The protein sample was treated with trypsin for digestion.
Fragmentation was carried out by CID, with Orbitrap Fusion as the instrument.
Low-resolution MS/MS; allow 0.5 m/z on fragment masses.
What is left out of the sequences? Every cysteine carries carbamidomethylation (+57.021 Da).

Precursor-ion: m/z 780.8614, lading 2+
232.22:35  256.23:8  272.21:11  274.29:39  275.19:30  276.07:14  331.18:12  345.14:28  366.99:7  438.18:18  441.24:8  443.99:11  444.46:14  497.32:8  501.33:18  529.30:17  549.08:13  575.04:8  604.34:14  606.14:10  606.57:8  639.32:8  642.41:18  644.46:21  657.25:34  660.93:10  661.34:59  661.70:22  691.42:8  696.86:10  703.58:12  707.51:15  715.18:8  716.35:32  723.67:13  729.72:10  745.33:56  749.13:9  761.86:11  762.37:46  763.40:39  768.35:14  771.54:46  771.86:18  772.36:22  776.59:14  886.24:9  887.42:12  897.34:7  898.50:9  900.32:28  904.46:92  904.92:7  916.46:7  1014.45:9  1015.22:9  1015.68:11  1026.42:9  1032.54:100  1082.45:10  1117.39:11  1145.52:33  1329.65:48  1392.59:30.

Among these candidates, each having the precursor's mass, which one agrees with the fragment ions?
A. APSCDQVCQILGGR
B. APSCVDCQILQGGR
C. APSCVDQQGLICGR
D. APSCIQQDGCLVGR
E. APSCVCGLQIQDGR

Choice D (APSCIQQDGCLVGR). Per candidate, the matched b and y ions number 7 for A, 8 for B, 8 for C, 18 for D and 10 for E.

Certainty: 0.99
Matched peaks: y2 = 232.22; y3 = 331.18; y4 = 444.46; y5 = 604.34; y6 = 661.34; y7 = 776.59; y8 = 904.46; y9 = 1032.54; y10 = 1145.52; y12 = 1392.59; y12^2 = 696.86; y13^2 = 745.33; b3 = 256.23; b5 = 529.30; b6 = 657.25; b8 = 900.32; b10 = 1117.39; b12 = 1329.65; y8-NH3 = 887.42; y9-H2O = 1014.45; b6-H2O = 639.32; b7-NH3 = 768.35; a5 = 501.33; y11-H2O^2 or y6-NH3 = 644.46; p-H2O^2 = 771.54